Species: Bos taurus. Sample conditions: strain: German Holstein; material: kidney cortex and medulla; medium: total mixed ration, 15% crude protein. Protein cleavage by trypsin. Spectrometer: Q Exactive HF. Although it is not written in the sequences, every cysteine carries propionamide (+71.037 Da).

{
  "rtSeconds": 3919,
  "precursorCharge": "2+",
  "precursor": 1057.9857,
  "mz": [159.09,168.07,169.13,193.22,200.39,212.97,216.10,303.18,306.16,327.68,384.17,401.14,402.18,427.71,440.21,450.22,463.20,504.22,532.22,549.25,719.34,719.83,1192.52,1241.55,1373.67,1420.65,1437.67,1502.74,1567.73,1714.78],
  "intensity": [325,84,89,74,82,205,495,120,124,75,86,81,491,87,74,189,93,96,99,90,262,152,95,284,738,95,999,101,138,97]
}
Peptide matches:
* TNWFEPVGSEYQQVM(+15.99)QR (high)
PTMs: oxidation on M15; Precursor mass error: +1.9 ppm; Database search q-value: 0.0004; From protein: Dimethylglycine dehydrogenase (DMGDH, F1MDJ6); Residues: 512-528; Organism: Bos taurus; Measured neutral mass: 2113.957 Da
Assignments:
- 159.09: imm. W
- 216.10: b2
- 303.18: y2
- 384.17: b3-H2O
- 402.18: b3
- 450.22: y3
- 463.20: int(WFE)
- 532.22: b4-NH3
- 549.25: b4
- 719.34: y12++
- 1241.55: y10
- 1373.67: y12-CH4SO
- 1420.65: y12-NH3
- 1437.67: y12